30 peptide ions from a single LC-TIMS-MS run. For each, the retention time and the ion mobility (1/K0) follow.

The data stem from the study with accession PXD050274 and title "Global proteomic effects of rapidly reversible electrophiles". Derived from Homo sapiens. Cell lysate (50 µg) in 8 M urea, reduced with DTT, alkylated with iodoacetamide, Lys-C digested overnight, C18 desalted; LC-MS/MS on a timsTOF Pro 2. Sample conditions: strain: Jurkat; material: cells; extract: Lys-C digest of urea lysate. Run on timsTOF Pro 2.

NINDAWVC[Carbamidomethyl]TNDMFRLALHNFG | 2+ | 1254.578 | 50.7 min | 1.265
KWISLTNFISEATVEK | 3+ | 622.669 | 42.3 min | 0.805
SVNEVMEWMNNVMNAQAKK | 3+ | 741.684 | 45.4 min | 0.927
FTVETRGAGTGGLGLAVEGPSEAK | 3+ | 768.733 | 63.0 min | 0.906
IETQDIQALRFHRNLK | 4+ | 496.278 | 25.9 min | 0.757
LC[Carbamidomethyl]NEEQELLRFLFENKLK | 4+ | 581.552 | 44.9 min | 0.785
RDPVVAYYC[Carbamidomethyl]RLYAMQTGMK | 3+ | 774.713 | 35.0 min | 0.970
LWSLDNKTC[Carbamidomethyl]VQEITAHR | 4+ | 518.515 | 32.7 min | 0.788
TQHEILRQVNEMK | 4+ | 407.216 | 21.5 min | 0.756
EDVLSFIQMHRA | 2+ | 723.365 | 38.2 min | 1.010
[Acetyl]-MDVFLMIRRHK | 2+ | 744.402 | 39.2 min | 1.027
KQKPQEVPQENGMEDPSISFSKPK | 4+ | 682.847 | 24.6 min | 0.933
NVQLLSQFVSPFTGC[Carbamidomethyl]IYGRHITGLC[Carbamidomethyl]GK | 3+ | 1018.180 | 43.7 min | 0.980
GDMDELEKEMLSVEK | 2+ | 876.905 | 38.6 min | 1.092
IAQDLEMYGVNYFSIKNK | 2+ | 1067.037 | 37.9 min | 1.264
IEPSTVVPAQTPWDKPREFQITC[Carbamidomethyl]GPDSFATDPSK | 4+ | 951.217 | 37.0 min | 0.963
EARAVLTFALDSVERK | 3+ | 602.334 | 35.6 min | 0.882
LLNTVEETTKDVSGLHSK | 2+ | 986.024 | 27.4 min | 1.189
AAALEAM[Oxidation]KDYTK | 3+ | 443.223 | 18.1 min | 0.748
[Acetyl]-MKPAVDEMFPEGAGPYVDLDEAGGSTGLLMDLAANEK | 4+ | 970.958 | 52.0 min | 1.158
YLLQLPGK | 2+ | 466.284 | 33.8 min | 0.795
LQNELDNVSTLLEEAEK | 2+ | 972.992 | 44.0 min | 1.139
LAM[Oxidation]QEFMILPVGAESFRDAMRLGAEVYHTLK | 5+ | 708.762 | 52.1 min | 0.917
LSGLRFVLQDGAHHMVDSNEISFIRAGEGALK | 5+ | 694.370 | 39.0 min | 0.957
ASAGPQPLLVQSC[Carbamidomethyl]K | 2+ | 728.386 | 26.8 min | 0.990
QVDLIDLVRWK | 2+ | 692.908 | 42.7 min | 0.995
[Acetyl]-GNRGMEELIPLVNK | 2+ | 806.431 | 39.5 min | 1.044
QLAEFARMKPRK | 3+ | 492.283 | 20.1 min | 0.814
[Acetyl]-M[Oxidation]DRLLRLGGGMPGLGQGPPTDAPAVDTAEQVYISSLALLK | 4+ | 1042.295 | 54.4 min | 1.043
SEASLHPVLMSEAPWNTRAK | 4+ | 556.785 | 31.8 min | 0.875